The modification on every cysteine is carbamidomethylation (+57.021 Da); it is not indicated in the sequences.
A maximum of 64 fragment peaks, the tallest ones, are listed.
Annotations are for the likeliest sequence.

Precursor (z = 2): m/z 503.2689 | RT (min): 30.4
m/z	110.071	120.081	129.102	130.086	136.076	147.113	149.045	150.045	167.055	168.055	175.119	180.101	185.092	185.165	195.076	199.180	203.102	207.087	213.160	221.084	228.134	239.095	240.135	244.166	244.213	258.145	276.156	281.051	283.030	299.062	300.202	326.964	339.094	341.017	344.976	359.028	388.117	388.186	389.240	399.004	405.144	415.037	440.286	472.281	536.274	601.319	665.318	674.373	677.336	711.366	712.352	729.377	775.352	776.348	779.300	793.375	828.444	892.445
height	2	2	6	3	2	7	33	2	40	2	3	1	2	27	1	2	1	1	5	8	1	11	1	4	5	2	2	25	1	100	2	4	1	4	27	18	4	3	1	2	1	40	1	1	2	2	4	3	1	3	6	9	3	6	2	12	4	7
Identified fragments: 147.113 y1, 276.156 y2, 389.240 y3, 536.274 y4, 665.318 y5, 793.375 y6, 892.445 y7, 213.160 b2, 129.102 y1-H2O, 130.086 y1-NH3, 258.145 y2-H2O, 601.319 y5-CH4SO, 729.377 y6-CH4SO, 776.348 y6-NH3, 388.186 y6-H2O^2, 828.444 y7-CH4SO, 185.165 a2
Peptide call: IVQEM[Oxidation]IEK
Est. probability: 0.99
PTMs: oxidation on M5
Precursor error: +2.0 ppm
Intensity explained: 22%
Protein's organism: Entamoeba histolytica

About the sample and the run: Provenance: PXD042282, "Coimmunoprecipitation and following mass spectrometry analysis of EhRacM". Taxonomy: Entamoeba histolytica HM-1:IMSS. Cleavage enzyme: trypsin. Source instrument: Orbitrap Fusion Lumos.